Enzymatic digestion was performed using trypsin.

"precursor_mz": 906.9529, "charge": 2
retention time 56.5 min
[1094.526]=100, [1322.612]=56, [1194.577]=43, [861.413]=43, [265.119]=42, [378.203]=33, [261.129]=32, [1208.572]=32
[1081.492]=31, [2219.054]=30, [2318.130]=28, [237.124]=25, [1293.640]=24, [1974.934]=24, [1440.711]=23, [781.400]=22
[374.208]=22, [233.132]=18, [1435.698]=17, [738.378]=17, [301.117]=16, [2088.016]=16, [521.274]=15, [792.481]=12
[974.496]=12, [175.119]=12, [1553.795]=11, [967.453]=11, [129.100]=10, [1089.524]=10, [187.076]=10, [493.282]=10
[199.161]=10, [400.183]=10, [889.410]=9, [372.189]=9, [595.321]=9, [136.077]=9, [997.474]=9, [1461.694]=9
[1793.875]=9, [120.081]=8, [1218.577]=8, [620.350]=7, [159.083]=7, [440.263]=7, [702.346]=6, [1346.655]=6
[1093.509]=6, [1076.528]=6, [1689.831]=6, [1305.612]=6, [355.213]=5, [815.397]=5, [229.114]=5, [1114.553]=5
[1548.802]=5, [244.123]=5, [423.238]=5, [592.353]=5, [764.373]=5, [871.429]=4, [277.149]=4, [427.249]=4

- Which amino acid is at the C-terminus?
  Arginine, symbol R.

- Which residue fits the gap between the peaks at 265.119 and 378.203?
  The residue matching the gap of 113.084 is leucine or isoleucine (L/I), residue mass 113.084.

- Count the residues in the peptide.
  The peptide is 15 residues long.

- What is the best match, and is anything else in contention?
  TYLINNPTDWTATFR
P(correct): 0.99
Alternative assignments: none

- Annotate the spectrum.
  * 175.119 = y1
* 423.238 = y3
* 595.321 = y5
* 781.400 = y6
* 997.474 = y8
* 1094.526 = y9
* 1208.572 = y10
* 1322.612 = y11
* 1435.698 = y12
* 265.119 = b2
* 378.203 = b3
* 1218.577 = b10
* 764.373 = y6-NH3
* 702.346 = b6-NH3
* 237.124 = a2
* 120.081 = imm(F)
* 136.077 = imm(Y)

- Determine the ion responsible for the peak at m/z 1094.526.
  You are looking at y9 at m/z 1094.526, which corresponds to the last 9 residues (PTDWTATFR), charge 1+.

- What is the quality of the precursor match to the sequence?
  The error is +3.9 ppm, given a calculated m/z of 906.9494.

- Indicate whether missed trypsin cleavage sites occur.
  No site was missed.